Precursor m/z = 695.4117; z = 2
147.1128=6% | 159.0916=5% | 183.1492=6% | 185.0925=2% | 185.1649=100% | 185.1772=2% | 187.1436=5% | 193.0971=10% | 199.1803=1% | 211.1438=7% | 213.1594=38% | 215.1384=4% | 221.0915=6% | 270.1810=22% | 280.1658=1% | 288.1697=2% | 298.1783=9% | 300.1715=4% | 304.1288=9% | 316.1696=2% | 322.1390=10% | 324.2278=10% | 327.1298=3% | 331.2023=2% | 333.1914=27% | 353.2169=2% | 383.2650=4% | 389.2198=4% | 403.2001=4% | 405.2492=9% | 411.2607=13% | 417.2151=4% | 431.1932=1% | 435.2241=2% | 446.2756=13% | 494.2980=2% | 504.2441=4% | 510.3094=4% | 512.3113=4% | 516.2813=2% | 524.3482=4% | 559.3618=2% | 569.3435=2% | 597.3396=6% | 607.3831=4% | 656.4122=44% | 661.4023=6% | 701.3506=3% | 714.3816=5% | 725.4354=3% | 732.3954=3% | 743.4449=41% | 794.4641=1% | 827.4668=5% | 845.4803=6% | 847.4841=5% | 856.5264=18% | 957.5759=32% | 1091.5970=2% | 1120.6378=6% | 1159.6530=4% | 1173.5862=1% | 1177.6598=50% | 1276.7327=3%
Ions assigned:
  185.1649 a2
  1177.6598 y10
  656.4122 y5
  743.4449 y6
  213.1594 b2
  957.5759 y8
  333.1914 y2
  270.1810 b3
  856.5264 y7
  411.2607 internal-ISPL
  446.2756 y3
  193.0971 internal-GY-CO
  322.1390 internal-GYT
  324.2278 internal-PLL
  298.1783 internal-ISP
  304.1288 internal-GYT-H2O
  211.1438 internal-PL
  183.1492 internal-PL-CO
  147.1128 y1
  1120.6378 y9
  221.0915 internal-GY
  187.1436 internal-TI-CO
  159.0916 imm(W)
  215.1384 internal-TI
  300.1715 internal-LW
  1159.6530 y10-H2O
  510.3094 internal-PLLW
  725.4354 y6-H2O
  1276.7327 y11
  185.0925 internal-SP
  516.2813 b5-H2O
  435.2241 internal-GYTI
  559.3618 y4
  280.1658 internal-ISP-H2O
Matches:
1) LVGYTISPLLWK (prob. 99%)
Modified residues: none
Molecular formula: C69H108N14O16
Precursor mass error: +1.5 ppm
Explained intensity: 83%
Bonds covered: 11 of 11
Taxon: Bdellovibrio bacteriovorus
Order not shown by the fragments: none

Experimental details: Sample conditions: organism: Bdellovibrio bacteriovorus; material: cells; extract: whole cell extract; method: Q Exactive, HCD, 120 min gradient. Proteolysis: trypsin. Fragmentation by HCD.